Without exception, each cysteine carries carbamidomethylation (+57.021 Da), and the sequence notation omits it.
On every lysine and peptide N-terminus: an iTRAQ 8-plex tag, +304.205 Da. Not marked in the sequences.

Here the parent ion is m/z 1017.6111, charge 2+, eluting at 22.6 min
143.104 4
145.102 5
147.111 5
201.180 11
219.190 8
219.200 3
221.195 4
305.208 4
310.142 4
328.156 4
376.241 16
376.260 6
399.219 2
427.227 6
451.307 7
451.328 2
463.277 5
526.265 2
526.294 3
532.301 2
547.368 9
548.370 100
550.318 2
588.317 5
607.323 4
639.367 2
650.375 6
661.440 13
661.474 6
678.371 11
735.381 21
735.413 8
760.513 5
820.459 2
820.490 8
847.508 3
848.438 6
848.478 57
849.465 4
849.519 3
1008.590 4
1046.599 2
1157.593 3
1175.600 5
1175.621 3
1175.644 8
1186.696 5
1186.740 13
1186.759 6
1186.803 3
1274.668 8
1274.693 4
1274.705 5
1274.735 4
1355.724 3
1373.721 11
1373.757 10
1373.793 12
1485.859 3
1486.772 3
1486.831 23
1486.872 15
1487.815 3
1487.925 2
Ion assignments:
- y2, 548.370
- y4, 760.513
- y8, 1186.740
- b2, 463.277
- b3, 550.318
- b4, 607.323
- b5, 678.371
- b6, 735.381
- b7, 848.478
- b9, 1046.599
- b10, 1175.621
- b11, 1274.693
- b12, 1373.757
- b13, 1486.831
- b3-H2O, 532.301
- b10-H2O, 1157.593
- b12-H2O, 1355.724
- a5, 650.375
- precursor-H2O++, 1008.590
- PTEVVI internal, 639.367
Candidate peptides:
- ASSGAGLPTEVVIPK - 99%
PTMs: only the fixed ones
Calculated mass: 2033.1982 Da
Precursor mass error: +4.6 ppm
Intensity explained: 52%
Cleavages seen: 11 of 14
Neutral mass: 2033.208 Da

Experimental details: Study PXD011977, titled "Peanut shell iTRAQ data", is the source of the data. Organism(s): Arachis hypogaea. Sample details: run type: fraction series; material: shell; extract: high-pH reversed-phase peptide fraction; itraq channels: mixed treatment conditions. Protease used: trypsin. The instrument used was TripleTOF 5600.